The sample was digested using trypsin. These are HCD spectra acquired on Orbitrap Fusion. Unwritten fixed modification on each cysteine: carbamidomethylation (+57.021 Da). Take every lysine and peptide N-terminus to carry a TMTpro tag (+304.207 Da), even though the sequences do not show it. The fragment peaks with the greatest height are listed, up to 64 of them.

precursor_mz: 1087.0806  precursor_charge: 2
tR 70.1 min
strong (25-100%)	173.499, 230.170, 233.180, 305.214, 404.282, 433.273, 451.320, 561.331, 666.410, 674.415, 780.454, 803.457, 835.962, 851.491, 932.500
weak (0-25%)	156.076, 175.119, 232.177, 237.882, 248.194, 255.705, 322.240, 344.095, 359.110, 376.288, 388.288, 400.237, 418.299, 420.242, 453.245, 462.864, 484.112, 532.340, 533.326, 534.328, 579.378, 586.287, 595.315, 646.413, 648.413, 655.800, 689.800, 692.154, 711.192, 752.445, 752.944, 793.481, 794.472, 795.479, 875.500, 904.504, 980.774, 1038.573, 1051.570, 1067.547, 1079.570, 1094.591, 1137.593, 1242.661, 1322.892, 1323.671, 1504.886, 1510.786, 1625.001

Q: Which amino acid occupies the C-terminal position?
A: Lysine, symbol K.

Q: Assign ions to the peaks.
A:
451.32  y1 +K
579.38  y2 +Q
666.41  y3 +S
780.45  y4 +N
851.49  y5 +A
1094.59  y7 +GW
433.27  b1 +Q
561.33  b2 +Q
674.42  b3 +L
803.46  b4 +E
932.50  b5 +E
1079.57  b6 +F
904.50  a5
1051.57  a6
305.21  cleaved tag

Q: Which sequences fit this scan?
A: QQLEEFGWANSQK, high, 99%

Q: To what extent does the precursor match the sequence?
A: Calculated m/z: 1087.0803; error: +0.3 ppm.

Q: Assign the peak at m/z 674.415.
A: Ion b3 is the peak at m/z 674.415: the first 3 residues (QQL), charge 1+.

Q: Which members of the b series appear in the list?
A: b1, b2, b3, b4, b5 and b6.

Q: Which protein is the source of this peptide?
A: Dual specificity protein phosphatase 15 (Dusp15, B4F7B7), residues 133 to 145; it is shared, with other genes numbering 1.